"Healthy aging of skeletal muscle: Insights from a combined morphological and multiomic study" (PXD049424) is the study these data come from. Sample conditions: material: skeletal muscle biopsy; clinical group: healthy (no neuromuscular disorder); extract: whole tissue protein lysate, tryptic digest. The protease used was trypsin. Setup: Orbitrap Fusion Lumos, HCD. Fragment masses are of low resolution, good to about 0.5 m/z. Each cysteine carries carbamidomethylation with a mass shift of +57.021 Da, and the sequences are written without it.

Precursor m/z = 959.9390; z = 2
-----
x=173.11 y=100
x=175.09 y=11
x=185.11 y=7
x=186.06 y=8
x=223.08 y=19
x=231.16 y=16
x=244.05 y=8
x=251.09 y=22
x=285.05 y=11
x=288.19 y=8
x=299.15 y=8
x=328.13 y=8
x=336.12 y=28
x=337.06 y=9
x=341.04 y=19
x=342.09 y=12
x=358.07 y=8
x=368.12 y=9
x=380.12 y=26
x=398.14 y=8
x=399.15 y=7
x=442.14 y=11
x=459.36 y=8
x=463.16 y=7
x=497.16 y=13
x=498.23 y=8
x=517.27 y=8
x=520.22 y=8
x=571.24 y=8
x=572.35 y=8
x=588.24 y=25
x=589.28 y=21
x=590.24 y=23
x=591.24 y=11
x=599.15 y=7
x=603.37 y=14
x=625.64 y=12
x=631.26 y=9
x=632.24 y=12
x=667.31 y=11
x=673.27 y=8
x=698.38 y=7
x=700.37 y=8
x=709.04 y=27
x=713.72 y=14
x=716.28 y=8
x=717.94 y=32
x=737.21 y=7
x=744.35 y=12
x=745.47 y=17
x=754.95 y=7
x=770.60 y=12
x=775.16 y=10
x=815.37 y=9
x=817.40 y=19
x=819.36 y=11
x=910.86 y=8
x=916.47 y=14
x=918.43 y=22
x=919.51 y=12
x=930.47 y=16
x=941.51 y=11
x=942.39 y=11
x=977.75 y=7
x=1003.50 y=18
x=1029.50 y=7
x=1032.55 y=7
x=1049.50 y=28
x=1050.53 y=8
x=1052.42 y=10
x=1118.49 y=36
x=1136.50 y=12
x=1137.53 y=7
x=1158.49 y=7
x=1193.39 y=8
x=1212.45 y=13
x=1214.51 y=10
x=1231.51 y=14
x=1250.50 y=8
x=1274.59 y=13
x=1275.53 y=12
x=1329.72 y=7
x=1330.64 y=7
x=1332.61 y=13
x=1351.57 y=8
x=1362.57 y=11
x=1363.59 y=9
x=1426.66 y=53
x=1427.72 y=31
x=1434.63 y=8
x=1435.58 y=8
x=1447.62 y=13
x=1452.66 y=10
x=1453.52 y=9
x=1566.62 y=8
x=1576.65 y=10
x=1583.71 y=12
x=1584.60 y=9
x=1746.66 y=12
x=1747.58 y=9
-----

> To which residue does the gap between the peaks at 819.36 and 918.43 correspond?
Taking the difference yields 99.07, in agreement with valine (V), residue mass 99.07.

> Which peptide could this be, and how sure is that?
KDLYANNVMSGGTTMYPG [high, 99%]

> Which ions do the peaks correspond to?
173.11: y2, 244.05: b2, 336.12: y3, 520.22: b4, 717.94: b14-H2O^2, 819.36: b7, 918.43: b8, 919.51: b8+i, 1032.55: b9-NH3, 1049.50: b9, 1050.53: b9+i, 1118.49: b10-H2O, 1136.50: b10, 1137.53: b10+i, 1193.39: b11, 1214.51: y12, 1250.50: b12, 1351.57: b13, 1434.63: b14-H2O, 1452.66: b14, 1453.52: b14+i, 1566.62: b15-NH3, 1583.71: b15, 1584.60: b15+i, 1746.66: b16, 1747.58: b16+i

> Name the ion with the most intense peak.
The peak at m/z 173.11 belongs to y2, i.e. the last 2 residues (PG), charge 1+.

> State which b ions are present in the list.
b2, b4, b7, b8, b9, b10, b11, b12, b13, b14, b15 and b16.

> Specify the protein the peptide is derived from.
Actin, alpha skeletal muscle (ACTA1, P68133), residues 293 to 310.

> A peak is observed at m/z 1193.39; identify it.
The peak at m/z 1193.39 is the ion b11, which here means the first 11 residues (KDLYANNVMSG), charge 1+.